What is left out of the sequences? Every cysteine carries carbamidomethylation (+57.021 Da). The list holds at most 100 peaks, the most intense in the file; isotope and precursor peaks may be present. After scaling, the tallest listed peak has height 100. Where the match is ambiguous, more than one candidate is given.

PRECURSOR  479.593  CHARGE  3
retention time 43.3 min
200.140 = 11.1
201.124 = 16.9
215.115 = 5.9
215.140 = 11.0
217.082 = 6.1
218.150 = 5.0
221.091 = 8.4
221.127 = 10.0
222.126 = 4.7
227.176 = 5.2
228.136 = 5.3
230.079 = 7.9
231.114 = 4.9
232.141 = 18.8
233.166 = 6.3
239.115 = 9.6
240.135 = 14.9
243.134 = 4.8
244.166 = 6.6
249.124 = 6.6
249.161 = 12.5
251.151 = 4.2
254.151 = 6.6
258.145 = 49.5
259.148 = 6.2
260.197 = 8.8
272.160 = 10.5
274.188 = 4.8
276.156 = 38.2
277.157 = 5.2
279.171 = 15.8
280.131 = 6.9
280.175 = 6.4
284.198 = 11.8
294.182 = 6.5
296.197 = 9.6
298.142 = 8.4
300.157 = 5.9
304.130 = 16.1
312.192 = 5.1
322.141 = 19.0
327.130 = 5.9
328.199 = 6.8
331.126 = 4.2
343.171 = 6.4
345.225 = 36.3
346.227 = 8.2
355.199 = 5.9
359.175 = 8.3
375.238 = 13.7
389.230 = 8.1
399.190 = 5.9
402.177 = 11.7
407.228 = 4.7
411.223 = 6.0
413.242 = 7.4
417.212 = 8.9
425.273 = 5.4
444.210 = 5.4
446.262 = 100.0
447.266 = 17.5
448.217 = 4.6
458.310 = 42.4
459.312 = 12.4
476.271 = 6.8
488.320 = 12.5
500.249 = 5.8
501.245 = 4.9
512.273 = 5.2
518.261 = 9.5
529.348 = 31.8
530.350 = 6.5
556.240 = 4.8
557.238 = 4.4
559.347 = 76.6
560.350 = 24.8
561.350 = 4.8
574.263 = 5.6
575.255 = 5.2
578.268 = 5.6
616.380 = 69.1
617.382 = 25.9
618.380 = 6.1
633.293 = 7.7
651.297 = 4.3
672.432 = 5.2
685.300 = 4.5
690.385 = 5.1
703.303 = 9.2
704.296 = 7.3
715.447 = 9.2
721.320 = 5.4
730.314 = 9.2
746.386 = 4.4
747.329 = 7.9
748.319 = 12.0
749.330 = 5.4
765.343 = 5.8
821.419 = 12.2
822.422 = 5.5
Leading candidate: YGTLTDNIIGIEK
How sure: 98%
Mods: none
Formula: C64H105N15O22
Monoisotopic mass: 1435.7559 Da
Intensity explained: 40%
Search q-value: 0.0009
Measured neutral mass: 1435.757 Da
Residues the ladder does not order: Y1-G2, L4-D6, G10-I11, E12-K13
Ion assignments:
  221.091 b2
  254.151 internal GTL-H2O
  258.145 y2-H2O
  259.148 y2-H2O isotope
  272.160 internal GTL
  276.156 y2
  277.157 y2 isotope
  284.198 internal IIG
  300.157 internal GIE
  304.130 b3-H2O
  322.141 b3
  331.126 internal TDN
  413.242 internal IGIE
  417.212 b4-H2O
  444.210 internal LTDN
  446.262 y4
  447.266 y4 isotope
  518.261 b5-H2O
  559.347 y5
  560.350 y5 isotope
  561.350 y5 2nd isotope
  633.293 b6-H2O
  651.297 b6
  672.432 y6
  747.329 b7-H2O
  748.319 b7-NH3
  749.330 b7-NH3 isotope
  765.343 b7

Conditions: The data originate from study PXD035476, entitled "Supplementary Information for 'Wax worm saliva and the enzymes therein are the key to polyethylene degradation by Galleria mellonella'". This sample is of Galleria mellonella origin. Experimental condition: material: saliva; time: larva; medium: beeswax. The enzyme used for digestion was trypsin. Source instrument: Q Exactive HF.